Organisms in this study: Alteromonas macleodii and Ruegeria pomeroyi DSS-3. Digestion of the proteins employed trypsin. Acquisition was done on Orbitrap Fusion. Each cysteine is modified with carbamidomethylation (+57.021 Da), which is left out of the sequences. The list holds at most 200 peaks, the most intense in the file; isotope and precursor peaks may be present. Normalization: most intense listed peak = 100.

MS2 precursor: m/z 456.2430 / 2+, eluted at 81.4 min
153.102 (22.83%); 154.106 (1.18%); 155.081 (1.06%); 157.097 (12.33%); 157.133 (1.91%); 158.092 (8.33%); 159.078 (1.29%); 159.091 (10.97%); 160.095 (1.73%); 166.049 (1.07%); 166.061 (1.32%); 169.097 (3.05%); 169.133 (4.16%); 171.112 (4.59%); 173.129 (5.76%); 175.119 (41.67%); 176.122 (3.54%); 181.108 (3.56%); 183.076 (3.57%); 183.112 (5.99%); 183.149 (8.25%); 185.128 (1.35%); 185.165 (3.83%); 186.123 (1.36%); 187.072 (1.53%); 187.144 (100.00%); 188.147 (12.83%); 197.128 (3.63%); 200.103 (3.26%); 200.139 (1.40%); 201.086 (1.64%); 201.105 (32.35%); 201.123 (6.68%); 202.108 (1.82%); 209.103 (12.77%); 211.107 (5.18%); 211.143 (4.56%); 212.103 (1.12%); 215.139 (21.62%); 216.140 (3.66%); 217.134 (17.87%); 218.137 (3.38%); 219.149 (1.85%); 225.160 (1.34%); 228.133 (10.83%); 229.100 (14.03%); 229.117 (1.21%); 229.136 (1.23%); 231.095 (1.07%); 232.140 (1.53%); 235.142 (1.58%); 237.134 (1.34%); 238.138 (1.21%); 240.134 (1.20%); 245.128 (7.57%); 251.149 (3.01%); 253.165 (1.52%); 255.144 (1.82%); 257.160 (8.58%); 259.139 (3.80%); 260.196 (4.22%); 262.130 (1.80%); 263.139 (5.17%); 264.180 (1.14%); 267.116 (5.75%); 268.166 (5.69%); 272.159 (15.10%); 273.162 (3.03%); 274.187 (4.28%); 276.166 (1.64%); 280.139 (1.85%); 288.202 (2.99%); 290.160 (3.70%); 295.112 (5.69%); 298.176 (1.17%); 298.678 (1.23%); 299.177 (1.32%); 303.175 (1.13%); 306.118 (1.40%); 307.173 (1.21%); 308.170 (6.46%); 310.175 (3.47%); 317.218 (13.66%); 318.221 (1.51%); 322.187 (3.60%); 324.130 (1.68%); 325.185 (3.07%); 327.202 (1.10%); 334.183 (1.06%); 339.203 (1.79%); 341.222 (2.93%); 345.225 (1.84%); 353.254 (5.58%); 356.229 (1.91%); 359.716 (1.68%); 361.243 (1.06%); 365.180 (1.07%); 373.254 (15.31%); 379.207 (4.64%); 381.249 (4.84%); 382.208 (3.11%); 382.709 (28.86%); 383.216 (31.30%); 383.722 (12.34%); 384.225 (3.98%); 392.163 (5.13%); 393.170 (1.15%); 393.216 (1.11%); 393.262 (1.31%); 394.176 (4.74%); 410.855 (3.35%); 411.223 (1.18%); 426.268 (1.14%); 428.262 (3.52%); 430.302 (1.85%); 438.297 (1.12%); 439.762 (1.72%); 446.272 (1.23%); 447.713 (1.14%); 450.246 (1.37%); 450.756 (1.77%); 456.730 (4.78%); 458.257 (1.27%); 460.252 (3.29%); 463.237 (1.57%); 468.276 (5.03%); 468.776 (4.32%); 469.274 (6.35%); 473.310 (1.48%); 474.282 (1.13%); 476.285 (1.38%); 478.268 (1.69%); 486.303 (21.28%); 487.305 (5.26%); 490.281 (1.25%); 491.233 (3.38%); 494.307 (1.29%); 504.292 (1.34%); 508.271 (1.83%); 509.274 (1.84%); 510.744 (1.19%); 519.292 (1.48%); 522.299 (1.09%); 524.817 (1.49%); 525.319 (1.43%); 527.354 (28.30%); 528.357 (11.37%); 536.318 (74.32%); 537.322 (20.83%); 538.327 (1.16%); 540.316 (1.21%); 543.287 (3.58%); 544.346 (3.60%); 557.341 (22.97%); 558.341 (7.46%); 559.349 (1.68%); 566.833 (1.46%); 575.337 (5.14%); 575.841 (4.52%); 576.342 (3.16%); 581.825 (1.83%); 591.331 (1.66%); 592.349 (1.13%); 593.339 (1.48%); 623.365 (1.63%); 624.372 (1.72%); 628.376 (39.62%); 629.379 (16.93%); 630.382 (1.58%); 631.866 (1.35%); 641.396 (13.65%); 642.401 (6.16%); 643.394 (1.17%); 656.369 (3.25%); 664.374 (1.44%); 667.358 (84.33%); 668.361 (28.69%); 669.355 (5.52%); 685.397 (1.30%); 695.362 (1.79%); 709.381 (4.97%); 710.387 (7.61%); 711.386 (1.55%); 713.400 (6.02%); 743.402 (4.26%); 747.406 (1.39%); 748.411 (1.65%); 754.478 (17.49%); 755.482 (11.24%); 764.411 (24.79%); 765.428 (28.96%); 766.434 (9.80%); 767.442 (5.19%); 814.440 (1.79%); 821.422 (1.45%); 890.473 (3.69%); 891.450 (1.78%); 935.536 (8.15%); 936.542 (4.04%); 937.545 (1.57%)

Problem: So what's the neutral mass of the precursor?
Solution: 910.471 Da, from (m/z − 1.00728) × 2.

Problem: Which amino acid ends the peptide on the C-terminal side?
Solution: R = arginine.

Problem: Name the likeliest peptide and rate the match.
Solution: FPMYVVR
Estimated confidence: 0.99
Other candidates: none close

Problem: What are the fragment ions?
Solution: 158.092 -> y1-NH3; 175.119 -> y1; 176.122 -> y1 M+1; 217.134 -> a2; 218.137 -> a2 M+1; 245.128 -> b2; 257.160 -> y2-NH3; 274.187 -> y2; 334.183 -> y5++; 356.229 -> y3-NH3; 373.254 -> y3; 382.709 -> y6++; 392.163 -> int. PMY; 393.170 -> int. PMY M+1; 394.176 -> int. MYV; 491.233 -> int. PMYV; 519.292 -> y4-NH3; 536.318 -> y4; 537.322 -> y4 M+1; 538.327 -> y4 M+2; 667.358 -> y5; 668.361 -> y5 M+1; 764.411 -> y6
Likely also present: GVLNPIGLK (2+, m/z 455.79): 157.097 -> b2; 260.196 -> y2; 317.218 -> y3; 384.225 -> b4; 430.302 -> y4; 527.354 -> y5; 641.396 -> y6; 754.478 -> y7